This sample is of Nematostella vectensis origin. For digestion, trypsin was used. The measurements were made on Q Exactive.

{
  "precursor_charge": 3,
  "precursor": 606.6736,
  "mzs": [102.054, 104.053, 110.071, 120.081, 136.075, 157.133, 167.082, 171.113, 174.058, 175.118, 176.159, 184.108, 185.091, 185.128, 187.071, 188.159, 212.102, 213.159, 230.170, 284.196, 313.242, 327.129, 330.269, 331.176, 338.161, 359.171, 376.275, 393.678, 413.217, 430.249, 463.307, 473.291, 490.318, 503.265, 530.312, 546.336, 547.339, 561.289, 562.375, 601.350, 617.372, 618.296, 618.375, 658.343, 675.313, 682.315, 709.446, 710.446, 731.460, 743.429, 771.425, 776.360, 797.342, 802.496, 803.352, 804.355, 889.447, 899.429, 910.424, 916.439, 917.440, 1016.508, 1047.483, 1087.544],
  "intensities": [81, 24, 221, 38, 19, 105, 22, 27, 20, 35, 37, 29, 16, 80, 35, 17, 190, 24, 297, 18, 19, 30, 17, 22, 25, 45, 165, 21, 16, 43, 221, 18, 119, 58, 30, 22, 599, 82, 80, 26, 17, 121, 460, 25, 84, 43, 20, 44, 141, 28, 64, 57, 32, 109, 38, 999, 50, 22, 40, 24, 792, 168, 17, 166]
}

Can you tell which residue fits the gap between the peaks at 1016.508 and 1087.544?
That is a gap of 71.036, so it matches alanine (A) (residue mass 71.037).

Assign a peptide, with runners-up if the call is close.
[TMT6plex]-SADDGELVAIAGNK[TMT6plex]
Confidence: confident
Also possible: none close

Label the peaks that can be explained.
- 102.054: imm E
- 157.133: internal AI-CO
- 171.113: internal VA
- 185.128: internal AI
- 187.071: internal AD
- 213.159: internal LV
- 230.170: intact tag
- 284.196: internal LVA
- 376.275: y1
- 473.291: y2-NH3
- 490.318: y2
- 503.265: b3
- 530.312: y3-NH3
- 547.339: y3
- 601.350: y4-NH3
- 618.296: b4
- 618.375: y4
- 675.313: b5
- 731.460: y5
- 776.360: a6
- 802.496: y6
- 804.355: b6
- 889.447: a7
- 899.429: b7-H2O
- 917.440: b7
- 1016.508: b8
- 1087.544: b9